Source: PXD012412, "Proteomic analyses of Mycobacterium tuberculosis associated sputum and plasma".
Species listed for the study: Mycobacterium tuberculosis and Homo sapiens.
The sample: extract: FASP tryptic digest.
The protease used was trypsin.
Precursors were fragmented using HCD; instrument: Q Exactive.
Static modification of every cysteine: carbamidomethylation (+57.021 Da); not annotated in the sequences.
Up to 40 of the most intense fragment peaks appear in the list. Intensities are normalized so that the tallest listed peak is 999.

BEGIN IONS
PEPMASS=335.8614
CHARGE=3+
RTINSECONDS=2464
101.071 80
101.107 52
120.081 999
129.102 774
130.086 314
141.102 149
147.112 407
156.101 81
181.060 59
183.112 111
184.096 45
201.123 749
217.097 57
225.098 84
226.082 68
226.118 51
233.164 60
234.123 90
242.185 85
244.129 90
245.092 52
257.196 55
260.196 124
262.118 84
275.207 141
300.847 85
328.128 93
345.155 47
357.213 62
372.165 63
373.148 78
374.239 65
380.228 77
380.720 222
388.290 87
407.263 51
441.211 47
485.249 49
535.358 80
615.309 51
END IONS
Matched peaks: 147.11 y1, 260.20 y2, 407.26 y3, 244.13 b2, 357.21 b3, 129.10 y1-18, 130.09 y1-17, 242.19 y2-18, 226.12 b2-18, 101.11 a1, 101.07 imm. Q, 120.08 imm. F
First choice: KDLQNFLK
P(correct): 35%
Alternatives: LYILQ(deam)QAR (confidence 20%); LYILQQ(deam)AR (confidence 10%)
Observed mass: 1004.562 Da